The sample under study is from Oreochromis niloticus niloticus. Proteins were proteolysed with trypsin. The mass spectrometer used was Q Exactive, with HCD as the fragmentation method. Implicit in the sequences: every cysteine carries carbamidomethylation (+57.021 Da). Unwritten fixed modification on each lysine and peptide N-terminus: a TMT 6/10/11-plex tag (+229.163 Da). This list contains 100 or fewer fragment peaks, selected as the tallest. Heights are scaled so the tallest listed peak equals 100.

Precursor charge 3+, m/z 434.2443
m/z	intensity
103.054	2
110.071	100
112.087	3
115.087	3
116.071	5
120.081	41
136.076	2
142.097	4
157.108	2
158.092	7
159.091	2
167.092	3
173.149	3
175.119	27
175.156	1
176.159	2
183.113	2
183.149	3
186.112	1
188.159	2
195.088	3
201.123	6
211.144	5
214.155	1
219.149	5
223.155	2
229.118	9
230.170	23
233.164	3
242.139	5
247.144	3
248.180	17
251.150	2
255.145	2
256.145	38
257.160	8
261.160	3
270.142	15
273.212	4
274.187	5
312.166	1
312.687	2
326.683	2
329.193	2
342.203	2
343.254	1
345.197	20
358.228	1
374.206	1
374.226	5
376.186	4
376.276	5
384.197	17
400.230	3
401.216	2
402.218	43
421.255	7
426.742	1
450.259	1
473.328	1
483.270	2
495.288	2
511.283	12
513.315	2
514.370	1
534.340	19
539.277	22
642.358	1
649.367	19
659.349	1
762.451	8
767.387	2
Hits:
* DGHLDLFVR: confident, 99%
Formula: C56[13C]4H94N15[15N]O16 | Monoisotopic mass: 1299.7138 Da | Precursor error: -2.1 ppm | Backbone bonds with an ion: 8 of 8 | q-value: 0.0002 | Taxon: Oreochromis niloticus | Observed mass: 1299.711 Da | Stretches of unproven order: none
Peaks accounted for: y1 (175.119) | y2 (274.187) | y3 (421.255) | y4 (534.340) | y5 (649.367) | y6 (762.451) | y7^2 (450.259) | b1 (345.197) | b2 (402.218) | b3 (539.277) | b3^2 (270.142) | b4^2 (326.683) | b5 (767.387) | b5^2 (384.197) | y1-H2O (157.108) | y1-NH3 (158.092) | y2-NH3 (257.160) | a2 (374.226) | a3 (511.283) | int. GH-CO (167.092) | int. GH (195.088) | int. LD-CO (201.123) | int. FV-CO (219.149) | int. HL-CO (223.155) | int. LD (229.118) | int. LF-CO (233.164) | int. FV (247.144) | int. HL (251.150) | int. LF (261.160) | int. LDL (342.203) | int. DLF (376.186) | immonium H (110.071) | immonium R-NH3 (112.087) | immonium F (120.081) | cleaved tag (230.170)